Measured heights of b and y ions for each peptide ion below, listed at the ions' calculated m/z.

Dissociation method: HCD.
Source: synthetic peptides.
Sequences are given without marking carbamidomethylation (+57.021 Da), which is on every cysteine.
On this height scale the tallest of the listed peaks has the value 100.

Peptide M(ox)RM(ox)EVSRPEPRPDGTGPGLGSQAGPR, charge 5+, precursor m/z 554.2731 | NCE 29
175.119	3 y1
264.648	2 y5^2+
272.172	3 y2
308.164	2 y6^2+
329.193	25 y3
336.675	2 y7^2+
393.217	1 y8^2+
400.230	37 y4
461.715	1 b7^2+
470.254	1 y10^2+
528.289	16 y5
538.589	2 b13^3+
574.763	6 b9^2+
591.279	1 b15^3+
610.286	29 b16^3+
615.321	11 y6
661.644	100 b18^3+
672.342	26 y7
697.023	12 y21^3+
699.339	29 b19^3+
718.346	25 b20^3+
747.356	10 b21^3+
790.043	3 b22^3+
842.448	2 y9

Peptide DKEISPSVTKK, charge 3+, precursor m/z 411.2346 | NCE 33
147.113	42 y1
238.166	7 y4^2+
244.129	33 b2
275.208	45 y2
287.148	13 b5^2+
330.208	85 y6^2+
335.674	9 b6^2+
373.172	58 b3
373.724	12 y7^2+
376.255	90 y3
475.324	54 y4
486.256	66 b4
562.356	100 y5
573.288	47 b5
659.409	55 y6
746.441	12 y7
757.373	9 b7

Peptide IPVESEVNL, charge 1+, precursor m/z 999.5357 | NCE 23
211.144	2 b2
246.145	2 y2
310.213	2 b3
345.213	1 y3
439.255	14 b4
474.256	1 y4
526.287	9 b5
561.288	3 y5
655.330	49 b6
690.330	10 y6
754.398	100 b7
789.399	2 y7
868.441	44 b8
886.452	17 y8

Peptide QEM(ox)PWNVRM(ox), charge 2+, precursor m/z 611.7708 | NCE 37
166.053	68 y1
258.108	42 b2
322.154	15 y2
405.144	11 b3
409.703	21 y6^2+
421.223	18 y3
529.248	9 b8^2+
535.266	55 y4
721.345	35 y5
818.398	100 y6
965.433	10 y7

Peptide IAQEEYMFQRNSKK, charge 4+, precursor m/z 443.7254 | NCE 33
147.113	56 y1
185.128	21 b2
254.152	6 y6^3+
275.208	6 y2
303.175	4 y7^3+
313.187	25 b3
346.855	2 y8^3+
362.240	3 y3
380.725	16 y6^2+
401.210	1 y9^3+
442.230	17 b4
444.224	4 y10^3+
454.259	100 y7^2+
476.283	4 y4
519.779	87 y8^2+
571.272	9 b5
601.311	47 y9^2+
632.384	6 y5
648.806	2 b10^2+
665.832	13 y10^2+
730.354	19 y11^2+
734.336	3 b6
760.442	11 y6
907.511	16 y7
1038.551	5 y8
1201.615	1 y9

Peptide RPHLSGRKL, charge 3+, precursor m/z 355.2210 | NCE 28
132.102	1 y1
196.114	14 b3^2+
252.656	4 b4^2+
254.161	55 b2
260.197	2 y2
280.679	6 y5^2+
296.172	2 b5^2+
337.221	8 y6^2+
391.220	63 b3
402.733	2 b7^2+
405.751	23 y7^2+
454.277	3 y8^2+
466.780	2 b8^2+
473.319	16 y4
504.304	2 b4
560.352	100 y5
673.436	31 y6
810.494	1 y7
907.547	1 y8

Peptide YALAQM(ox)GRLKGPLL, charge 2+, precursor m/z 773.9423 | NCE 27
235.108	88 b2
245.186	8 y2
342.239	43 y3
348.192	67 b3
399.260	98 y4
419.229	25 b4
500.802	3 y9^2+
527.355	34 y5
547.287	14 b5
564.832	22 y10^2+
574.816	16 b10^2+
600.350	69 y11^2+
603.327	18 b11^2+
640.439	9 y6
651.853	12 b12^2+
656.892	100 y12^2+
692.411	29 y13^2+
708.395	75 b13^2+
796.540	5 y7
853.562	39 y8
907.445	12 b8
1000.597	30 y9
1020.530	21 b9
1128.656	37 y10
1148.625	91 b10
1199.693	32 y11
1205.646	33 b11
1312.777	10 y12

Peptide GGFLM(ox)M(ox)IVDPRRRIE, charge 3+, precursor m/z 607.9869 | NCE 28
148.060	12 y1
261.145	1 y2
262.119	12 b3
375.203	3 b4
413.754	100 y6^2+
417.246	2 y3
471.267	6 y7^2+
520.802	5 y8^2+
522.238	2 b5
577.344	4 y9^2+
650.861	9 y10^2+
724.379	23 y11^2+
780.921	10 y12^2+
854.455	2 y13^2+
996.453	6 b9

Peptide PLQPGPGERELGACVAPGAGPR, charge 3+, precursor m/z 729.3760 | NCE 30
175.119	1 y1
211.144	15 b2
277.656	2 y6^2+
313.174	1 y7^2+
329.193	1 y3
339.203	27 b3
436.255	1 b4
457.252	1 y5
554.305	10 y6
625.342	4 y7
705.867	1 y14^2+
724.410	3 y8
731.859	1 b14^2+
798.899	1 y16^2+
847.426	5 y17^2+
875.936	7 y18^2+
884.441	2 y9
924.463	100 y19^2+
988.492	9 y20^2+
1012.499	1 y11
1045.034	3 y21^2+

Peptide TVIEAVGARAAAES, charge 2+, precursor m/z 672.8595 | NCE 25
106.050	3 y1
201.123	77 b2
235.092	12 y2
306.130	13 y3
314.207	28 b3
377.167	3 y4
416.220	1 y9^2+
443.250	22 b4
448.204	4 y5
449.261	2 b9^2+
451.738	1 y10^2+
484.780	9 b10^2+
514.287	34 b5
516.259	1 y11^2+
520.298	20 b11^2+
555.817	9 b12^2+
572.801	22 y12^2+
604.305	14 y6
613.356	14 b6
620.338	7 b13^2+
622.336	1 y13^2+
670.377	4 b7
675.342	18 y7
732.363	100 y8
741.414	2 b8
831.432	43 y9
897.515	8 b9
902.469	42 y10
968.552	6 b10
1031.512	43 y11
1039.589	26 b11
1110.627	21 b12
1144.596	32 y12
1239.669	1 b13

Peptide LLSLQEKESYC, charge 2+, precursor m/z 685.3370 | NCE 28
179.048	100 y1
227.175	60 b2
314.207	33 b3
342.112	27 y2
427.292	2 b4
429.144	4 y3
472.195	4 y7^2+
514.785	1 b9^2+
528.737	2 y8^2+
555.350	3 b5
558.186	2 y4
628.795	2 y10^2+
684.393	3 b6
686.281	23 y5
812.488	2 b7
815.324	31 y6
941.530	5 b8
943.383	27 y7
1028.562	11 b9
1056.467	14 y8
1143.499	56 y9
1191.626	5 b10
1256.583	4 y10

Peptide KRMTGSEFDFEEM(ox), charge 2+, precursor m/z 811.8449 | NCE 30
166.053	100 y1
285.203	5 b2
295.096	37 y2
395.697	4 b7^2+
416.244	4 b3
424.138	7 y3
517.292	3 b4
526.745	46 b9^2+
571.207	11 y4
574.313	4 b5
600.279	26 b10^2+
661.345	6 b6
664.801	36 b11^2+
729.322	39 b12^2+
790.388	31 b7
937.456	28 b8
1052.483	91 b9
1199.551	26 b10
1328.594	44 b11
1457.637	13 b12

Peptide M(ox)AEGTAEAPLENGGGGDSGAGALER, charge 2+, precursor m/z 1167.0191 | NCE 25
175.119	6 y1
219.080	6 b2
304.162	6 y2
348.122	8 b3
405.144	3 b4
417.246	6 y3
488.283	3 y4
506.192	8 b5
545.304	10 y5
577.229	9 b6
616.341	3 y6
673.363	6 y7
706.271	21 b7
760.395	11 y8
777.308	44 b8
778.869	10 y17^2+
814.387	6 y18^2+
874.361	1 b9
875.422	3 y9
878.908	1 y19^2+
914.427	2 y20^2+
932.443	4 y10
964.951	1 y21^2+
987.445	6 b10
989.465	6 y11
993.462	9 y22^2+
1046.486	7 y12
1057.983	7 y23^2+
1093.501	1 y24^2+
1103.508	18 y13
1116.488	8 b11
1217.551	23 y14
1230.531	5 b12
1287.552	2 b13
1344.574	2 b14
1346.593	13 y15
1401.595	1 b15
1458.617	1 b16
1459.677	2 y16
1556.730	100 y17
1573.643	3 b17
1627.767	32 y18
1660.676	2 b18
1756.810	10 y19
1788.734	2 b20
1827.847	7 y20
1916.793	1 b22
1928.894	2 y21
1985.916	3 y22